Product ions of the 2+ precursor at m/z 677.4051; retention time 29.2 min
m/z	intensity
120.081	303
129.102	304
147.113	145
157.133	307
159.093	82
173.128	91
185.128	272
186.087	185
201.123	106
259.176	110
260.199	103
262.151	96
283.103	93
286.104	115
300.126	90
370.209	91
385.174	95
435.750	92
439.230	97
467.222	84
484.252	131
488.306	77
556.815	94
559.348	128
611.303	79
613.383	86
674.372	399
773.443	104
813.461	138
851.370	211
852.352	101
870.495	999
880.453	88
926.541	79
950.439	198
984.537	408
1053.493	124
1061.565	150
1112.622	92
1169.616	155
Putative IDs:
  KLWIADLKPNR	90%
PTMs: none | Elemental formula: C63H104N18O15 | Error: +2.1 ppm | Matched intensity: 7% | Measured neutral mass: 1352.796 Da
Assigned peaks: 159.093 = immonium W, 556.815 = y9^2+, 813.461 = y7, 926.541 = y8, 1112.622 = y9
Probable co-eluting peptide: ALGQNPVNAEVLK, 2+, precursor 676.88. Ions: 147.113 = y1, 185.128 = b2, 260.199 = y2, 370.209 = b4, 484.252 = b5, 488.306 = y4, 559.348 = y5

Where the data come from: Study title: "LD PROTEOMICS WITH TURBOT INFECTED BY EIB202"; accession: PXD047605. This sample is of Scophthalmus maximus origin. Sample details: material: liver lipid droplets; time: 48 hours post-injection; treatment: PBS injection (control). The protease used was trypsin. For these measurements the instrument was Q Exactive HF and fragmentation was done by HCD.